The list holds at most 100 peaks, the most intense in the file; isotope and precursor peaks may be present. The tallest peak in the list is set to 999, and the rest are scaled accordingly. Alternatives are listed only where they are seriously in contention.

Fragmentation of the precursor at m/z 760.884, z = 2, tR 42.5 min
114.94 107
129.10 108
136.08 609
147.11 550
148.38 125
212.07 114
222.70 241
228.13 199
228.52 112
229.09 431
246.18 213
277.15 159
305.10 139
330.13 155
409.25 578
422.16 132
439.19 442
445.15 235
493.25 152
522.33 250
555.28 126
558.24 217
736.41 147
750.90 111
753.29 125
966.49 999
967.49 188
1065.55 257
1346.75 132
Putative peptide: GGINNVDDVDIYVK
Conf.: 99%
Modified residues: none
Elemental formula: C66H105N17O24
Share of listed intensity explained: 77%
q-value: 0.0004
From protein: W2 domain-containing protein (SMACR_06459, A0A8S8ZMJ6)
Precursor neutral mass: 1519.753 Da
Ions assigned:
129.10  y1-H2O+
136.08  immonium Y
147.11  y1+
228.13  b3+
229.09  internal NN
246.18  y2+
277.15  internal IY
330.13  internal VDD
409.25  y3+
439.19  b5-NH3+
445.15  internal DDVD
522.33  y4+
555.28  b6+
736.41  y6+
966.49  y8+
967.49  y8+ 13C
1065.55  y9+

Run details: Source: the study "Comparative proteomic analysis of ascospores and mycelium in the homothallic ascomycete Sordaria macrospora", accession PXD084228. Taxonomy: Sordaria macrospora. Sample details: genotype: wild type; medium: SWG medium. Cleaved with trypsin. For these measurements the instrument was Q Exactive HF and fragmentation was done by HCD.